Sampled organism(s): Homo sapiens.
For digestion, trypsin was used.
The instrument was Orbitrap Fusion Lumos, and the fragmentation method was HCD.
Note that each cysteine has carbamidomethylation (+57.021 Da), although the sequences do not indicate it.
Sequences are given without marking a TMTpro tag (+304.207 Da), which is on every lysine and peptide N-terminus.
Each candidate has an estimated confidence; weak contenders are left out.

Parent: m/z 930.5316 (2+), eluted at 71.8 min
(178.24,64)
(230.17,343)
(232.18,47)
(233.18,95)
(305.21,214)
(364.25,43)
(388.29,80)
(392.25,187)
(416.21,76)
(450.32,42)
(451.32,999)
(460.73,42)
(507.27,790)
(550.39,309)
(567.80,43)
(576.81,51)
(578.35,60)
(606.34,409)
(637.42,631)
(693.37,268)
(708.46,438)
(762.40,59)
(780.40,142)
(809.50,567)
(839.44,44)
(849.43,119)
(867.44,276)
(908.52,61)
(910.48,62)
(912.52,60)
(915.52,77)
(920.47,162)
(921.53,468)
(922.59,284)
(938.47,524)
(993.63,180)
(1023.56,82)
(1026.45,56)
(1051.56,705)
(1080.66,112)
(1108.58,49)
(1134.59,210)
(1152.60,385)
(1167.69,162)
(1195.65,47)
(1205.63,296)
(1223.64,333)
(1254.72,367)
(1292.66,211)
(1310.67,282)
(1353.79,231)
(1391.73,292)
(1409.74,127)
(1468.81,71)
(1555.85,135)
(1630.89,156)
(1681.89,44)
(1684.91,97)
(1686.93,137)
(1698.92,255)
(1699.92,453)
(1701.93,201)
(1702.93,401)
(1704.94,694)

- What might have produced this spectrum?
  SDVSSSALTASVK
Conf.: almost certain

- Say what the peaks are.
  451.32,y1 +K
550.39,y2 +V
637.42,y3 +S
708.46,y4 +A
809.50,y5 +T
922.59,y6 +L
993.63,y7 +A
1080.66,y8 +S
1167.69,y9 +S
1254.72,y10 +S
1353.79,y11 +V
1468.81,y12 +D
392.25,b1 +S
507.27,b2 +D
606.34,b3 +V
693.37,b4 +S
780.40,b5 +S
867.44,b6 +S
938.47,b7 +A
1051.56,b8 +L
1152.60,b9 +T
1223.64,b10 +A
1310.67,b11 +S
1409.74,b12 +V
762.40,b5-H2O
849.43,b6-H2O
920.47,b7-H2O
1134.59,b9-H2O
1205.63,b10-H2O
1292.66,b11-H2O
1391.73,b12-H2O
364.25,a1
578.35,a3
839.44,a6
910.48,a7
1023.56,a8
1195.65,a10
921.53,prec-H2O^2+
305.21,whole tag

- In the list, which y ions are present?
  y1, y2, y3, y4, y5, y6, y7, y8, y9, y10, y11 and y12.

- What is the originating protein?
  Huntingtin (HTT, P42858), residues 459 to 471.

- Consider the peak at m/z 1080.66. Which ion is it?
  The peak at m/z 1080.66 is the ion y8, which here means the last 8 residues (SALTASVK), charge 1+.

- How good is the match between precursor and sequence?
  The expected m/z is 930.5321, making the error -0.6 ppm.